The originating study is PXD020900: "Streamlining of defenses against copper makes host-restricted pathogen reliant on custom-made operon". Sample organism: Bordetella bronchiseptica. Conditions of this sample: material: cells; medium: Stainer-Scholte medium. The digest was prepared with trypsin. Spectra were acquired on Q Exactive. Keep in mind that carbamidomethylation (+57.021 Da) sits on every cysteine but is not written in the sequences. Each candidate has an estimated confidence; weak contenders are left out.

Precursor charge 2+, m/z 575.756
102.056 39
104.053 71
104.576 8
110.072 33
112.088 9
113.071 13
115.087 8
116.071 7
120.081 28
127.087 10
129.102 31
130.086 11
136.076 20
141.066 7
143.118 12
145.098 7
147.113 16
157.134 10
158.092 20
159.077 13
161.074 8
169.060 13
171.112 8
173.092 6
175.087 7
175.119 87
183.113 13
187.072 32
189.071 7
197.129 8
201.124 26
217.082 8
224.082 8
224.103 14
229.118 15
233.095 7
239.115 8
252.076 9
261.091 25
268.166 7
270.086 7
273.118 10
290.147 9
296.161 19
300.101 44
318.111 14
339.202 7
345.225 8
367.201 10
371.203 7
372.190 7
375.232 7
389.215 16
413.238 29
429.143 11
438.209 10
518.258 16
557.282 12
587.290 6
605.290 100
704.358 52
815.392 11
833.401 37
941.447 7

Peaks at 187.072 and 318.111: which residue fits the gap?
The spacing comes out at 131.039. That corresponds to methionine (M), residue mass 131.040.

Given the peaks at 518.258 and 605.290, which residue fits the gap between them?
Measured gap 87.032 versus residue mass 87.032: a match to serine (S).

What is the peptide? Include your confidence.
EGMEVSEVDR (prob. 99%)

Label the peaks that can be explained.
102.056 a1, 104.053 immonium M, 112.088 immonium R-NH3, 158.092 y1-NH3, 159.077 a2, 161.074 internal GM-CO, 169.060 b2-H2O, 175.119 y1, 187.072 b2, 189.071 internal GM, 201.124 internal EV-CO, 217.082 internal SE, 229.118 internal EV, 233.095 internal ME-CO, 261.091 internal ME, 273.118 y2-NH3, 290.147 y2, 300.101 b3-H2O, 318.111 b3, 371.203 y3-H2O, 372.190 y3-NH3, 389.215 y3, 429.143 b4-H2O, 518.258 y4, 605.290 y5, 704.358 y6, 815.392 y7-H2O, 833.401 y7